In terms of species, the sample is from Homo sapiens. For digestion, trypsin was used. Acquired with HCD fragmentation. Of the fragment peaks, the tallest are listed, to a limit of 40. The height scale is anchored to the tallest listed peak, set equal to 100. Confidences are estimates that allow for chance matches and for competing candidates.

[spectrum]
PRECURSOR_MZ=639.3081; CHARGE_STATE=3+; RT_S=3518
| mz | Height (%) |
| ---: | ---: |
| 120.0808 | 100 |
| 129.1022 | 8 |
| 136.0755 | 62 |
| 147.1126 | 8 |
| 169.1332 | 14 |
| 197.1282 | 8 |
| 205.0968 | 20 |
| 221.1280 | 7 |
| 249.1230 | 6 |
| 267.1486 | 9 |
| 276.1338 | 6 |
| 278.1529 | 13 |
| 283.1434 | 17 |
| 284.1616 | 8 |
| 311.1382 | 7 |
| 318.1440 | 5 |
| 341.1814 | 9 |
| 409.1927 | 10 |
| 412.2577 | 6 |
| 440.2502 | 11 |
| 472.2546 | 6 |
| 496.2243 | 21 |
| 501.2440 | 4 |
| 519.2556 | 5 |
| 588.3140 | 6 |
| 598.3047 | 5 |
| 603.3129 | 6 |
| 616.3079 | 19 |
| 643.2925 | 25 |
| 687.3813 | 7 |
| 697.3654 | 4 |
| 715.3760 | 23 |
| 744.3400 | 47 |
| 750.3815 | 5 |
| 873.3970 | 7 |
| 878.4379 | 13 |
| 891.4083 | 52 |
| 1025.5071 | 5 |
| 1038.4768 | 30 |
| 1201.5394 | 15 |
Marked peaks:
- y1, 147.1126
- y2, 278.1529
- y3, 409.1927
- y4, 496.2243
- y5, 643.2925
- y6, 744.3400
- y7, 891.4083
- y8, 1038.4768
- y9, 1201.5394
- b2, 205.0968
- b3, 276.1338
- b5, 472.2546
- b7, 616.3079
- b8, 715.3760
- b9, 878.4379
- b10, 1025.5071
- y1-H2O, 129.1022
- y7-H2O, 873.3970
- b8-H2O, 697.3654
- a7, 588.3140
- a8, 687.3813
- int PV-CO, 169.1332
- int PV, 197.1282
- int FT-CO, 221.1280
- int FT, 249.1230
- int YF-CO, 283.1434
- int PVS, 284.1616
- int YF, 311.1382
- int PVSG, 341.1814
- int PVSGV, 440.2502
- int PVSGVY, 603.3129
- immonium F, 120.0808
- immonium Y, 136.0755
Ranked matches: {"FGAPVSGVYFFTFSMMK": 0.99}
Share of listed intensity explained: 94%
Protein match: Complement C1q tumor necrosis factor-related protein 3 (C1QTNF3, Q9BXJ4)
Position in protein: 155-171
Observed mass: 1914.902 Da